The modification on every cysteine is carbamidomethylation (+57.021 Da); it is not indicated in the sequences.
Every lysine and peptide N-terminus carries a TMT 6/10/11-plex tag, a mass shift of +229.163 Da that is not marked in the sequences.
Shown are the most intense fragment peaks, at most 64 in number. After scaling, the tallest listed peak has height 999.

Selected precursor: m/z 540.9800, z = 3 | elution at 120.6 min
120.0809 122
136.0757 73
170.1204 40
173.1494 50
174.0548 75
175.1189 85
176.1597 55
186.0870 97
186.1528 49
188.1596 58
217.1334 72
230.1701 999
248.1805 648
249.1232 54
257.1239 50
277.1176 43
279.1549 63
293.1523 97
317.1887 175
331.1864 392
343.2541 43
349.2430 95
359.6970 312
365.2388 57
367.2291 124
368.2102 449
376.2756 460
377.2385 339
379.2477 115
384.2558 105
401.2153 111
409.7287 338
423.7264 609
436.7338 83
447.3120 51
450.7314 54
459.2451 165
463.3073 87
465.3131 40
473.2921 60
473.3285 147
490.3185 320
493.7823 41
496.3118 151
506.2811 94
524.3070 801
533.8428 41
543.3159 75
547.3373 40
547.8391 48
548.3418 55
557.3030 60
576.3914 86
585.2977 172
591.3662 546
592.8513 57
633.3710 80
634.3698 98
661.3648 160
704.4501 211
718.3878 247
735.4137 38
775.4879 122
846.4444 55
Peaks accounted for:
376.2756 → y1 +K
490.3185 → y2 +N
591.3662 → y3 +T
704.4501 → y4 +L
775.4879 → y5 +A
377.2385 → b1 +F
524.3070 → b2 +F
661.3648 → b3 +H
331.1864 → b3^2
718.3878 → b4 +G
359.6970 → b4^2
846.4444 → b5 +Q
423.7264 → b5^2
459.2451 → b6^2 +A
473.2921 → y2-NH3
450.7314 → b6-NH3^2
557.3030 → b8-H2O^2
349.2430 → a1
496.3118 → a2
633.3710 → a3
186.0870 → int(GQ)
257.1239 → int(GQA)
120.0809 → imm(F)
230.1701 → cleaved tag
Proposed peptides:
#1 FFHGQALTNK (99%)
Elemental formula: C70[13C]8H119N17[15N]2O18
Calculated monoisotopic mass: 1619.9190 Da
Precursor mass error: -0.5 ppm
Explained intensity: 61%
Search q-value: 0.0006
From protein: Ceruloplasmin (CP, P00450)
Residues: 298-307

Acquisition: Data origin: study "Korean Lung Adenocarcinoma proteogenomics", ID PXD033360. Species of origin: Homo sapiens. Sample conditions: material: lung tissue; clinical group: never-smoker lung adenocarcinoma without EGFR or ALK alteration; extract: tryptic peptides, high-pH reversed-phase fraction, global proteome; fraction: 1. The sample was digested using trypsin. Fragmentation was carried out by HCD, with Q Exactive as the instrument.